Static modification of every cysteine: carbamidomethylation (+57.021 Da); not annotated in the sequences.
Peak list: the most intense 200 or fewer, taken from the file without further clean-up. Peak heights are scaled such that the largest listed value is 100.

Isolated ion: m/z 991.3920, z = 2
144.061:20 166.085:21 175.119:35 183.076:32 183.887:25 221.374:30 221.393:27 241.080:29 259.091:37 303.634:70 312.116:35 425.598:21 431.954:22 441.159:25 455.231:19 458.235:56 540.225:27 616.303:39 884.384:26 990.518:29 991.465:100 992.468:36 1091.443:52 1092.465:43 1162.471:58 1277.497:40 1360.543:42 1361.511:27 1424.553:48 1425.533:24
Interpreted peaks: 175.119 -> y1 +R, 458.235 -> y4 +GPE, 616.303 -> y6 +SA, 1091.443 -> y10, 1162.471 -> y11 +A, 1277.497 -> y12 +D, 1424.553 -> y13 +M[+15.9949], 1360.543 -> y13-CH4SO, 183.076 -> b2-H2O, 312.116 -> b3-H2O, 441.159 -> b4-H2O, 540.225 -> b5-H2O, 241.080 -> int EE-H2O, 259.091 -> int EE
Proposed sequence: EAEEVM[+15.9949]DAGCQ[+0.9840]ESAGPER 0.85
Mods: oxidation on M6 and deamidation on Q11 | Elemental formula: C76H120N22O36S2 | Precursor error: +0.9 ppm | Cleavages seen: 7 of 17 | Observed mass: 1980.769 Da

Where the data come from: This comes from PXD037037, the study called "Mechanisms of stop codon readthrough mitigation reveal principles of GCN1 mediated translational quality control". The study's record names Caenorhabditis elegans and Homo sapiens. For digestion, trypsin was used. Instrument: Q Exactive HF, HCD.